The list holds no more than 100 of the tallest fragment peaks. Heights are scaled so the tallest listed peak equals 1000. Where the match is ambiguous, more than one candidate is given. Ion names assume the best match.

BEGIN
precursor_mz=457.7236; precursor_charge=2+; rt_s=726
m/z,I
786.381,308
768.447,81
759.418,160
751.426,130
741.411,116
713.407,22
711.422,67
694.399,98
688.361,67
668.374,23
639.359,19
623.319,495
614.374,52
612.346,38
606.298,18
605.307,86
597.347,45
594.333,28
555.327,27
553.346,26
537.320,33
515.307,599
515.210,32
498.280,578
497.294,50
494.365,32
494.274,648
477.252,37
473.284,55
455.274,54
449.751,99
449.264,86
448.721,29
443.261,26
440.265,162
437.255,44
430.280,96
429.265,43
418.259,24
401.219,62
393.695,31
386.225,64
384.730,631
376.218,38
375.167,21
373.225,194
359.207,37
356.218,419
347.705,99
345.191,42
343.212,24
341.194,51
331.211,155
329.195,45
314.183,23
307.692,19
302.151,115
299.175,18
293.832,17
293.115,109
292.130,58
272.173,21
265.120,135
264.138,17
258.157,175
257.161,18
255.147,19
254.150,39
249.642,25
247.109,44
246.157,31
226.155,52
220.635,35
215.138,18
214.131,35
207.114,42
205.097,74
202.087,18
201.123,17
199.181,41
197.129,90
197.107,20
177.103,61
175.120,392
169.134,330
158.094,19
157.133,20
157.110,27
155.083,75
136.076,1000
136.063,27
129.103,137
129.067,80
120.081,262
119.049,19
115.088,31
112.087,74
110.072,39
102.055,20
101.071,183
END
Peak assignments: {"y1": 175.120, "y3": 331.211, "y4": 494.274, "y5": 623.319, "y6": 786.381, "y6++": 393.695, "b2": 129.067, "b3": 292.130, "y1-H2O": 157.110, "y1-NH3": 158.094, "y2-NH3": 257.161, "y3-NH3": 314.183, "y4-NH3": 477.252, "y5-H2O": 605.307, "y5-NH3": 606.298, "a2": 101.071, "a3": 264.138, "precursor-H2O++": 448.721, "imm(E)": 102.055, "imm(R-NH3)": 112.087, "imm(Y)": 136.076}
First choice: GAYEYGVR
Estimated confidence: 99%
Modifications: none; Explained intensity: 35%; Cleavages seen: 5 of 7; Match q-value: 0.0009; Protein match: Indolepyruvate oxidoreductase subunit IorA (DEACI_1777, A0A8S0WN83); Location: 14-21; Residues whose order the peaks leave open: G1-A2, G6-V7

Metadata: The sample was taken from Acididesulfobacillus acetoxydans. Sample conditions: strain: DSM 29876; material: cells; medium: anoxic basal medium with glycerol and yeast extract; time: mid-exponential phase; treatment: sulfate as electron acceptor (20 mM sulfate). Digestion enzyme: trypsin. Instrument = Orbitrap Exploris 480; fragmentation = HCD.